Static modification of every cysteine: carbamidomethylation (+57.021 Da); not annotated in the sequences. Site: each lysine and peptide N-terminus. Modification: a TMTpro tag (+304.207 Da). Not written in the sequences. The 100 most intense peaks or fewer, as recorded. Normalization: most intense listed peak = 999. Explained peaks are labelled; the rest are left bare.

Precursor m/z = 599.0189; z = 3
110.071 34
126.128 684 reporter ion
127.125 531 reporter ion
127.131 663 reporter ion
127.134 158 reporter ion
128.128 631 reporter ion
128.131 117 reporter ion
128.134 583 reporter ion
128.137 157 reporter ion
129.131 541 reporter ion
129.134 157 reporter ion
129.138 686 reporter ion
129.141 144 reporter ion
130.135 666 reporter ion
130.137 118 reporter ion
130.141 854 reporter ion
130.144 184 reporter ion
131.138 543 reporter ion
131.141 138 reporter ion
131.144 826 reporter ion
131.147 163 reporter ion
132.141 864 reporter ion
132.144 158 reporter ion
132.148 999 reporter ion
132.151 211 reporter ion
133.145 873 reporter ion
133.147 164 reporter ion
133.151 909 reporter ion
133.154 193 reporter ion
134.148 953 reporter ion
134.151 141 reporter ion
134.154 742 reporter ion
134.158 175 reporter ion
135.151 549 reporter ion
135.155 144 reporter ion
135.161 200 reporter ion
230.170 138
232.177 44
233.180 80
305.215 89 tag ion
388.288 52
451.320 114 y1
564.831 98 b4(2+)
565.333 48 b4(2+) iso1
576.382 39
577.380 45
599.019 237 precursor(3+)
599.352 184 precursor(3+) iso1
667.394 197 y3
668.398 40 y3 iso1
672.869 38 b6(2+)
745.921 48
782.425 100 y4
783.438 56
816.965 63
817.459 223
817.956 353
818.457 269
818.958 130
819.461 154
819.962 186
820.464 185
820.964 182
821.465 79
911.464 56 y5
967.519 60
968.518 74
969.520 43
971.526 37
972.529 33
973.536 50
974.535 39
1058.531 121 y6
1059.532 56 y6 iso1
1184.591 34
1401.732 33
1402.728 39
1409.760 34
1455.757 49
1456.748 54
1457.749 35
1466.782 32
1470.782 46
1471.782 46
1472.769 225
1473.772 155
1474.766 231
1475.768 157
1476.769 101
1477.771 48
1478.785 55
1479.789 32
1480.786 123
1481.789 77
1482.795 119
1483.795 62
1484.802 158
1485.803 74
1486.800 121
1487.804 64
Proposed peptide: KFEDSEK
Confidence in the match: 99%
Other candidates: none found
PTMs: only the fixed ones | Theoretical neutral mass: 1794.0345 Da | Mass error: +0.2 ppm | Intensity explained: 78% | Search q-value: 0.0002 | Source protein: Signal recognition particle receptor subunit alpha (SRPRA, P08240) | Neutral mass: 1794.035 Da

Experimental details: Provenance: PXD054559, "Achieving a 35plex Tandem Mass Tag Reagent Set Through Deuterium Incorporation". Organism of origin: Homo sapiens. Sample conditions: material: cells. The enzyme used for digestion was trypsin. Ions fragmented via HCD.